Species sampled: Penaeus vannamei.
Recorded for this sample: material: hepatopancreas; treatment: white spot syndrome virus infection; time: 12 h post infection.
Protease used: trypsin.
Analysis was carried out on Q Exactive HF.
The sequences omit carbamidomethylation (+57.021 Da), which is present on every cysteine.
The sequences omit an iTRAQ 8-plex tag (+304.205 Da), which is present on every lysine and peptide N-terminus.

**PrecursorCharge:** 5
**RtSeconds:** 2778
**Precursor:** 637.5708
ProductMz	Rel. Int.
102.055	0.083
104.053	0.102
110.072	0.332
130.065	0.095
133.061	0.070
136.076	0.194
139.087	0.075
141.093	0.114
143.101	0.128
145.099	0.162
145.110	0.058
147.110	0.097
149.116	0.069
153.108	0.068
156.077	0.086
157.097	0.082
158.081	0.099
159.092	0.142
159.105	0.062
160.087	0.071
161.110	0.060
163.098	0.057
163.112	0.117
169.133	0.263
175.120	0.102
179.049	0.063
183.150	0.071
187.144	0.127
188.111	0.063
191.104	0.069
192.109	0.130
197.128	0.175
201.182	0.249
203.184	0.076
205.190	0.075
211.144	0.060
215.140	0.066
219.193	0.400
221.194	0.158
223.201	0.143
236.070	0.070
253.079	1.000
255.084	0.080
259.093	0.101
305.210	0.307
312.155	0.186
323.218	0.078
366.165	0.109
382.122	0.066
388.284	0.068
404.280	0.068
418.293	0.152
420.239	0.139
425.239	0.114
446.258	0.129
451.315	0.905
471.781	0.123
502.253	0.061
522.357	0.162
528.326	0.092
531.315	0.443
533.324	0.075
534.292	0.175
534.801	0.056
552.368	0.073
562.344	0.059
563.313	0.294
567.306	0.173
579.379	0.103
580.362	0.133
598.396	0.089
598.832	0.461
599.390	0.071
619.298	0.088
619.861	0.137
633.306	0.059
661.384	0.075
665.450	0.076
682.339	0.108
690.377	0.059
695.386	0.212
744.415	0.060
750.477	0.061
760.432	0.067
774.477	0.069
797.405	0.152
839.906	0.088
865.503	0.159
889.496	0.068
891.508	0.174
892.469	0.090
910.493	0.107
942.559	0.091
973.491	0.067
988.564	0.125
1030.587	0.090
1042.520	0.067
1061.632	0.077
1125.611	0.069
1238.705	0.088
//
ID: DIQVEVHIPPSIDKLPVDEK
Confidence in the match: 99%
Modifications: only the fixed ones | Elemental formula: C123[13C]21H239N34[15N]3O42 | Mass error: -4.5 ppm | Bonds covered: 12 of 19 | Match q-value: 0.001 | Source protein: Fasciclin-2 (C7M84_001105, A0A3R7QIP8) | Species: Penaeus vannamei
Ion assignments: {"y_1+": 451.315, "immonium H": 110.072, "b_7++": 563.313, "y_3+": 695.386, "int(PVD)": 312.155, "y_5+": 891.508, "b_1+": 420.239, "b_8++": 619.861, "y_2+": 580.362, "y_5++": 446.258, "b_6+": 988.564, "int(LPVD)": 425.239, "int(PPSIDK)": 942.559, "b_8+": 1238.705, "immonium E": 102.055, "b_2+": 533.324, "b_3+": 661.384, "b_7+": 1125.611, "b_5+": 889.496, "b_11++": 760.432, "y_2-H2O+": 562.344}